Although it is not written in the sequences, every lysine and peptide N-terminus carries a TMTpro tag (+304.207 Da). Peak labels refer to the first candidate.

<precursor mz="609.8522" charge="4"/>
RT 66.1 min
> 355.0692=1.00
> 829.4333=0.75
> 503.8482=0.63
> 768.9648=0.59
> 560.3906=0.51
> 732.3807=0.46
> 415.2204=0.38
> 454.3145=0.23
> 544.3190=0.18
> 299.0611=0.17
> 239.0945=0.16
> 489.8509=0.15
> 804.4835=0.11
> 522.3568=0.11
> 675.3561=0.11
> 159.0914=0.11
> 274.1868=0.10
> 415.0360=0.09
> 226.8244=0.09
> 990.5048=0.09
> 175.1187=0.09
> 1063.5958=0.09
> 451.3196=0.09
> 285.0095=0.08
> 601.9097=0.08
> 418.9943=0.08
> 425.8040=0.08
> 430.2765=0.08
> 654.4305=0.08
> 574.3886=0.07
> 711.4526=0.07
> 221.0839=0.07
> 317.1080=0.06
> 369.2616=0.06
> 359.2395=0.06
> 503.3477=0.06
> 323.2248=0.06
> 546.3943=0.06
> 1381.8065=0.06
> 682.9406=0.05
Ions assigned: {"y(8)": 829.4333, "b(4) 2+": 503.8482, "b(10) 2+": 768.9648, "b(5) 2+": 560.3906, "y(7)": 732.3807, "y(8) 2+": 415.2204, "b(3) 2+": 454.3145, "y(5)": 544.3190, "b(11) 2+": 804.4835, "y(6)": 675.3561, "y(1)": 175.1187, "b(6)-H2O 2+": 601.9097, "b(2) 2+": 425.8040, "y(4)": 430.2765, "b(7) 2+": 654.4305, "b(9) 2+": 711.4526, "int SGGD": 317.1080, "b(1) 2+": 369.2616, "y(3)": 359.2395, "b(8) 2+": 682.9406}
Candidates, best first:
  KIGVLTSGGDAPGMNAAIR [0.99]
Modifications: only the fixed ones
Monoisotopic mass: 2435.3816 Da
Precursor error: -0.8 ppm
Intensity explained: 63%
Bond coverage: 16 of 18
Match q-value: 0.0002
Measured neutral mass: 2435.380 Da

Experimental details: Enzymatic digestion was performed using trypsin. Acquisition was done on Orbitrap Fusion Lumos.